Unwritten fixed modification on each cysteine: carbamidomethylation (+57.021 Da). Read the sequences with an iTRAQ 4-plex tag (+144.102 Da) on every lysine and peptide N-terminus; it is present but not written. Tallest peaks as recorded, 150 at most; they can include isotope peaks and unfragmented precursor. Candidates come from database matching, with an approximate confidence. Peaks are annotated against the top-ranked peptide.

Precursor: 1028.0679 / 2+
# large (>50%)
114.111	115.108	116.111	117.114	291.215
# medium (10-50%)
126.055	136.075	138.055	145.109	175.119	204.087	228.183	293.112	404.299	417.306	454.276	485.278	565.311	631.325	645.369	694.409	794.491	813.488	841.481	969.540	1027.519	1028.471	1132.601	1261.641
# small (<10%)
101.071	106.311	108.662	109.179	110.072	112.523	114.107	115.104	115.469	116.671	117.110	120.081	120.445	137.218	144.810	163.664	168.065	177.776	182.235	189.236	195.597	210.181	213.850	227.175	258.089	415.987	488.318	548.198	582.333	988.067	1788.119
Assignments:
y1+ +K: 291.22
y2+ +Y: 454.28
y3+ +Q: 582.33
y5+ +LV: 794.49
b1+ +K: 417.31
b3+ +YN: 694.41
b4+ +F: 841.48
b5+ +Q: 969.54
b6+ +Y: 1132.60
b7+ +E: 1261.64
b7++: 631.33
y3-NH3+: 565.31
a4+: 813.49
internal-YE: 293.11
Imm-Q: 101.07
Imm-F: 120.08
Imm-Y: 136.08
whole tag: 145.11
reporter ion: 114.11
reporter ion: 114.11
reporter ion: 115.10
reporter ion: 115.11
reporter ion: 116.11
reporter ion: 117.11
reporter ion: 117.11
Sequence: KYNFQYELVQYK
Estimated confidence: confident
Mods: only the fixed ones
Chemical formula: C90[13C]9H147N20[15N]3O24
Bonds covered: 9 of 11
Protein match: UDP-glucose:glycoprotein glucosyltransferase 1 (Uggt1, Q6P5E4)
Position in protein: 1309-1320
Species: Mus musculus
Order not shown by the fragments: Y2-N3, L8-V9

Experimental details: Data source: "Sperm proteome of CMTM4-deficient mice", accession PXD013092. The sample material stems from Mus musculus. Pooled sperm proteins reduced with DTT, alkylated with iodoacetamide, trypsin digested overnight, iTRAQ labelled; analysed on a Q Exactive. The sample: material: sperm; itraq mix: Cmtm4 knockout and wild type. Digestion: trypsin. For these measurements the instrument was Q Exactive.